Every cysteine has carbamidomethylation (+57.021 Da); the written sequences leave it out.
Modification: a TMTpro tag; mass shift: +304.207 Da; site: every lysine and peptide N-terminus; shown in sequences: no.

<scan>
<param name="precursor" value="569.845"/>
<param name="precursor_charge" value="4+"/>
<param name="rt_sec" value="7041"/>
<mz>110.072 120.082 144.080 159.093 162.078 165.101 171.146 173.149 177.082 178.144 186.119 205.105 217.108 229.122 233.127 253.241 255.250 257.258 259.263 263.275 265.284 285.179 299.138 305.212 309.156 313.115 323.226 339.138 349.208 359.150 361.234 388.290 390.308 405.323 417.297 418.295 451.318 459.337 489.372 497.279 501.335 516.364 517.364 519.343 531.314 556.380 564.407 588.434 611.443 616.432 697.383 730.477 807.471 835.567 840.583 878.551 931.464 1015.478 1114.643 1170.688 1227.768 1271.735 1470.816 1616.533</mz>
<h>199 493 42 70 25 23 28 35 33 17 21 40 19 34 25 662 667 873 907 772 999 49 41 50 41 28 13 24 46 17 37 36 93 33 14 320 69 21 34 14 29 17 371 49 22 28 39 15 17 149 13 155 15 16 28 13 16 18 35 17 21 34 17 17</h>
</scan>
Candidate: LVVNFQCDKLK
Probability: 99%
Mods: only the fixed ones
Molecular formula: C85[13C]21H177N19[15N]6O26S
Theoretical neutral mass: 2275.3544 Da
Matched intensity: 22%
Cleavages seen: 6 of 10
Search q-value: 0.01
Organism: Cricetulus griseus
Stretches of unproven order: F5-K9
Assignments:
120.08: immonium F
305.21: whole tag
390.31: a1
418.30: b1
451.32: y1
489.37: a2
517.36: b2
564.41: y2
588.43: a3
616.43: b3
730.48: b4

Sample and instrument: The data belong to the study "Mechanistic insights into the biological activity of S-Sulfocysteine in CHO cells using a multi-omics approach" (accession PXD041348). Sampled organism(s): Cricetulus griseus. Conditions of this sample: run type: fraction series; strain: CHO-K1 GS; material: cells; extract: tryptic peptides, high pH reversed-phase fraction; fraction: fraction 4. Digestion was done with trypsin. MS instrument: timsTOF Pro.